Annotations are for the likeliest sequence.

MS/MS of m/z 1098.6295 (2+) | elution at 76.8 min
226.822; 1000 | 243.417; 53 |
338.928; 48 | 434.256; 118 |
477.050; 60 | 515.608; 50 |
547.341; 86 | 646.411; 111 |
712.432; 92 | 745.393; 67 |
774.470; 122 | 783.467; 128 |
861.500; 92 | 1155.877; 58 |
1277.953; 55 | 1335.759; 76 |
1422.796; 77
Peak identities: 434.256 b1+, 547.341 b2+, 646.411 b3+, 712.432 y3+, 774.470 b4+, 783.467 y4+, 861.500 b5+, 1335.759 y9+, 1422.796 y10+
Call: (+304.21)-ELVQSPDVQIAFNK(+304.21)
Confidence: 99%
Elemental formula: C87[13C]14H164N20[15N]4O29; Precursor mass error: -0.1 ppm; Explained intensity: 39%; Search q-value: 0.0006; Source protein: TIGR03545 family protein (Bd2946, Q6MJ40); Residues: 461-474; Species: Bdellovibrio bacteriovorus; Neutral mass: 2195.244 Da

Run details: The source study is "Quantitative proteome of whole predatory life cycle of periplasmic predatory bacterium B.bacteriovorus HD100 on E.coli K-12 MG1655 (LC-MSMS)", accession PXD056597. The origin of the sample is Bdellovibrio bacteriovorus HD100. Sample conditions: strain: HD100 and K-12 MG1655; material: cell pellet; genotype: wild type; medium: Ca/HEPES buffer. Protease: trypsin. Data acquired on Orbitrap Fusion Lumos.